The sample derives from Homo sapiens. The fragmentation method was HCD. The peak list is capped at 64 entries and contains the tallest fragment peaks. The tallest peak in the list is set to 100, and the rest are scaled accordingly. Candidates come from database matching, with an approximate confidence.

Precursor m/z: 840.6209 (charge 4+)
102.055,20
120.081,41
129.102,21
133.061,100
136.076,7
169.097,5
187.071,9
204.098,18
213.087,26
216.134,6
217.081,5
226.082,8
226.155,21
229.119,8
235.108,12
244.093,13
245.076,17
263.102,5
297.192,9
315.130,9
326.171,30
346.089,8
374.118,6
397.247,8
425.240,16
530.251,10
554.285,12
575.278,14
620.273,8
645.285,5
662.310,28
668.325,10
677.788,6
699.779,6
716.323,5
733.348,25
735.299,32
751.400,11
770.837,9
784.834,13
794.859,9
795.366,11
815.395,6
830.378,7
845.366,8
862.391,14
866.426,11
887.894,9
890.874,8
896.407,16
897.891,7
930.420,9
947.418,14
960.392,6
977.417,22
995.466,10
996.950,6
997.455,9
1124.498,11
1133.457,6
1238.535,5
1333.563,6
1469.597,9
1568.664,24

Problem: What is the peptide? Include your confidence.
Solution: APKPEDIDEEDDDVPDLVENFDEASKNEAN
Conf.: 0.99
Not ruled out: none in contention

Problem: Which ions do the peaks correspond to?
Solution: y1 +N at 133.061, y2 +A at 204.098, y5 +KNE at 575.278, y6 +S at 662.310, y7 +A at 733.348, y8 +E at 862.391, y9 +D at 977.417, y11 +NF at 1238.535, y16++ at 896.407, b2 +AP at 169.097, b3 +K at 297.192, b7 at 751.400, b8 +D at 866.426, b9 +E at 995.466, b11++ +ED at 620.273, b12++ +D at 677.788, b13 +D at 1469.597, b13++ at 735.299, b14 +V at 1568.664, b14++ at 784.834, b16++ +PD at 890.874, b17++ +L at 947.418, b18++ +V at 996.950, y2-NH3 at 187.071, y3-H2O at 315.130, y6-NH3 at 645.285, y7-NH3 at 716.323, y8-NH3 at 845.366, y9-NH3 at 960.392, y16-NH3++ at 887.894, internal-PD at 213.087, internal-SK at 216.134, internal-ED-CO at 217.081, internal-EN-H2O at 226.082, internal-PK at 226.155, internal-DI at 229.119, internal-FD-CO at 235.108, internal-EN at 244.093, internal-ED at 245.076, internal-FD at 263.102, internal-PDL at 326.171, internal-DDD at 346.089, internal-DEE at 374.118, internal-VPDL at 425.240, internal-PDLVE at 554.285, internal-PDLVEN at 668.325, immonium E at 102.055, immonium F at 120.081, b18++ M+1 at 997.455

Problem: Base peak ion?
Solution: The signal at m/z 133.061 is annotated y1: the last residue (N), charge 1+.

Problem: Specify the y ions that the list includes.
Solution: y1, y2, y5, y6, y7, y8, y9, y11 and y16.

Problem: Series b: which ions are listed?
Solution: b2, b3, b7, b8, b9, b11, b12, b13, b14, b16, b17 and b18.